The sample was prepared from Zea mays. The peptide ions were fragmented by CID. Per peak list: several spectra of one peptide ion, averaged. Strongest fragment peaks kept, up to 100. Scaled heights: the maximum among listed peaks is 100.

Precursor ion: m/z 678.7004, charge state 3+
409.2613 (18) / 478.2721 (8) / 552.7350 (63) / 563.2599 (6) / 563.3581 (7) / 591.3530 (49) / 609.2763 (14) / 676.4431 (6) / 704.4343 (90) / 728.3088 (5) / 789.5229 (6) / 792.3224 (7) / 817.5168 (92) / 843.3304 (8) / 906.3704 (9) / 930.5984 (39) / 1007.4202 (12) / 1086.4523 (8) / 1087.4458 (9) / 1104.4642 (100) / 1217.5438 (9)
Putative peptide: HLGGLLILLPTNNDSVDDK (0.99)
Calculated mass: 2033.0793 Da
Share of listed intensity explained: 98%
Residues the ladder does not order: H1-L5, N13-D14, S15-K19
Peaks accounted for:
563.2599	y5
792.3224	y7
906.3704	y8
1007.4202	y9
1104.4642	y10
552.7350	y10++
1217.5438	y11
609.2763	y11++
478.2721	b5
591.3530	b6
704.4343	b7
817.5168	b8
409.2613	b8++
930.5984	b9
1086.4523	y10-H2O
1087.4458	y10-NH3
563.3581	a6
676.4431	a7
789.5229	a8